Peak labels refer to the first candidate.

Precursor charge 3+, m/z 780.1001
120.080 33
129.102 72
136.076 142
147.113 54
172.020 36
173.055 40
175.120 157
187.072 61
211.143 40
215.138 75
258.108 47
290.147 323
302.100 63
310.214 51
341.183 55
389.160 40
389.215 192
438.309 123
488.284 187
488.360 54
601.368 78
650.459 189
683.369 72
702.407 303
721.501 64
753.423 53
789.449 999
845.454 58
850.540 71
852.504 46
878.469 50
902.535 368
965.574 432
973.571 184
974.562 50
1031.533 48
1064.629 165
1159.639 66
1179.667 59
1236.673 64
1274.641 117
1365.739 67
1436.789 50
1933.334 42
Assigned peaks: 789.449: y7, 965.574: b9, 902.535: y8, 290.147: y2, 702.407: y6, 389.215: y3, 650.459: b6, 488.284: y4, 973.571: y9, 1064.629: b10, 175.120: y1, 438.309: b4, 601.368: y5, 215.138: TL internal, 683.369: b13²⁺, 850.540: b8, 1365.739: b13, 1159.639: y11, 1236.673: b12, 721.501: b7, 302.100: DGE internal, 187.072: GE internal, 1179.667: b11, 310.214: PLV internal, 258.108: GEA internal, 211.143: b4-NH3²⁺, 173.055: DG internal
Best candidate: KPLVIVAEDVDGEALSTLVVN[Deamidated]R (99%)
Modified residues: deamidation on N21
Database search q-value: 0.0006
Observed mass: 2337.278 Da

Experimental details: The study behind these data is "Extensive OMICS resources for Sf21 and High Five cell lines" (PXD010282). The study's record names Spodoptera frugiperda and Trichoplusia ni. The sample: strain: High Five; material: cells; extract: tryptic peptides, high pH reversed-phase prefractionated; method: MaxQuant Andromeda peak list, HCD FTMS. Proteins were cut into peptides with trypsin. Peaks come from MaxQuant's processed lists, in which most multiply charged fragments are given as 1+.